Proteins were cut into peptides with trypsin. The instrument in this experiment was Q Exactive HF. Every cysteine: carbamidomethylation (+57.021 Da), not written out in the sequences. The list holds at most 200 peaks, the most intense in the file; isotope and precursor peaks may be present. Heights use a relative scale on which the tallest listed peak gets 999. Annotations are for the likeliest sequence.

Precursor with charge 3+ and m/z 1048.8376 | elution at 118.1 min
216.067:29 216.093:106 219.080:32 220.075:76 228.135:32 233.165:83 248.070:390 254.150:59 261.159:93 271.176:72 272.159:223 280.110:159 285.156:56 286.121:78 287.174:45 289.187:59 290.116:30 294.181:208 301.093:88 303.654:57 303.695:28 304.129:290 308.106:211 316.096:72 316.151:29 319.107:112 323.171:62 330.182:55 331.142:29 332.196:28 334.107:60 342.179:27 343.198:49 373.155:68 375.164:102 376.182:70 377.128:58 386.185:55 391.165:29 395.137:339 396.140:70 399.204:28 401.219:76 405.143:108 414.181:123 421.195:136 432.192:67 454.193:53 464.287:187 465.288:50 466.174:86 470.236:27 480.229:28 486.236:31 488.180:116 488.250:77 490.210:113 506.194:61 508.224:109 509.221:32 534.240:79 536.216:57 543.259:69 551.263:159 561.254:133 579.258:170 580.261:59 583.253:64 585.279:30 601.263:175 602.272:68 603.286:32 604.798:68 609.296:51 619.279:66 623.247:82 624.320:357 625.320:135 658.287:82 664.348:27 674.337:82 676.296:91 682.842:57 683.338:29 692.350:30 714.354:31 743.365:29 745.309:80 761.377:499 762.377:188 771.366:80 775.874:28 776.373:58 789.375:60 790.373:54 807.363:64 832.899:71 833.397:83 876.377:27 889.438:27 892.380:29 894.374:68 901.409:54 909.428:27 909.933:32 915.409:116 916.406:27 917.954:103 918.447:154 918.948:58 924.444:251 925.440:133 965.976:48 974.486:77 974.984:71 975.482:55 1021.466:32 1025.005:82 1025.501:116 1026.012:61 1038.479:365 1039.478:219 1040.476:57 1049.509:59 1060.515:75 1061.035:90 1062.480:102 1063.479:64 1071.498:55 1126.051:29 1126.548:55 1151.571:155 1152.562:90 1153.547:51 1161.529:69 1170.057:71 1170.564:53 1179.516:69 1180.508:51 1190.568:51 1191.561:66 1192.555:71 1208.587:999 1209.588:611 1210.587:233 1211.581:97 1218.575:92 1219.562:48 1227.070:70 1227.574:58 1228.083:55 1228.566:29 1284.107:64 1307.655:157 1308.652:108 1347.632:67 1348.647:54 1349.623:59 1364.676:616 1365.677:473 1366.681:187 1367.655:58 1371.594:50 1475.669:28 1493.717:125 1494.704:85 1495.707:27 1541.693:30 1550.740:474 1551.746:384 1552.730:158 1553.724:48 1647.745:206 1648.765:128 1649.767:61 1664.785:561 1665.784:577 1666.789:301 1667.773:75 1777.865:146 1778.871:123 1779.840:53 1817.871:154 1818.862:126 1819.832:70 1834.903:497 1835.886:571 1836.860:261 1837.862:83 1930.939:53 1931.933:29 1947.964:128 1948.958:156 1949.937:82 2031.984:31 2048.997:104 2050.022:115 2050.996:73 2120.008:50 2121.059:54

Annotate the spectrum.
y2: 294.181
y4: 464.287
y5: 624.320
y6: 761.377
y7: 924.444
y8: 1038.479
y9: 1151.571
y10: 1208.587
y10^2+: 604.798
y11: 1307.655
y12: 1364.676
y12^2+: 682.842
y13: 1493.717
y14: 1550.740
y14^2+: 775.874
y15: 1664.785
y15^2+: 832.899
y16: 1777.865
y16^2+: 889.438
y17: 1834.903
y17^2+: 917.954
y18: 1947.964
y18^2+: 974.486
y19: 2048.997
y19^2+: 1025.005
y20^2+: 1060.515
y21^2+: 1126.051
y23^2+: 1227.070
b3: 272.159
b4: 432.192
b5: 579.258
b6: 692.350
b7: 807.363
b13: 1367.655
y8-NH3: 1021.466
y10-NH3: 1191.561
y12-NH3: 1347.632
y15-NH3: 1647.745
y17-NH3: 1817.871
y17-NH3^2+: 909.428
y18-NH3: 1930.939
y18-NH3^2+: 965.976
y19-NH3: 2031.984
y23-NH3^2+: 1218.575
b3-H2O: 254.150
b4-H2O: 414.181
b5-H2O: 561.254
b6-H2O: 674.337
b7-H2O: 789.375
b8-H2O: 876.377
b11-H2O: 1179.516
b13-H2O: 1349.623
b18-H2O: 1819.832
a5: 551.263
a6: 664.348
SM internal: 219.080
SC-CO internal: 220.075
IN internal: 228.135
FI-CO internal: 233.165
SC internal: 248.070
FI internal: 261.159
CF-CO internal: 280.110
GIN internal: 285.156
SMA internal: 290.116
CF internal: 308.106
DSM-H2O internal: 316.096
IDS internal: 316.151
ASC internal: 319.107
CGL internal: 331.142
DSM internal: 334.107
GING internal: 342.179
ATLG internal: 343.198
SCF-H2O internal: 377.128
SMAT internal: 391.165
SCF internal: 395.137
DSMA internal: 405.143
ASCF internal: 466.174
SCFI internal: 508.224
CFID internal: 536.216
SCF internal isotope: 396.140
y4 isotope: 465.288
b5 isotope: 580.261
y5 isotope: 625.320
y12^2+ isotope: 683.338
y6 isotope: 762.377
b7-H2O isotope: 790.373
y15^2+ isotope: 833.397
y17-NH3^2+ isotope: 909.933
y7 isotope: 925.440
y18^2+ isotope: 974.984
y18^2+ 2nd isotope: 975.482
y19^2+ isotope: 1025.501
y19^2+ 2nd isotope: 1026.012
y8 isotope: 1039.478
y8 2nd isotope: 1040.476
y21^2+ isotope: 1126.548
y10-NH3 isotope: 1192.555
y10 isotope: 1209.588
y10 2nd isotope: 1210.587
y10 3rd isotope: 1211.581
y23^2+ isotope: 1227.574
y23^2+ 2nd isotope: 1228.083
y11 isotope: 1308.652
y12 isotope: 1365.677
y12 2nd isotope: 1366.681
y14 isotope: 1551.746
y15 isotope: 1665.784
y15 2nd isotope: 1666.789
y16 isotope: 1778.871
y17-NH3 isotope: 1818.862
y18-NH3 isotope: 1931.933
y18 isotope: 1948.958

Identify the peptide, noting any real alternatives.
LASCFIDSMATLGINGEGVGLNYHCGLFK
Chance of being right: 0.99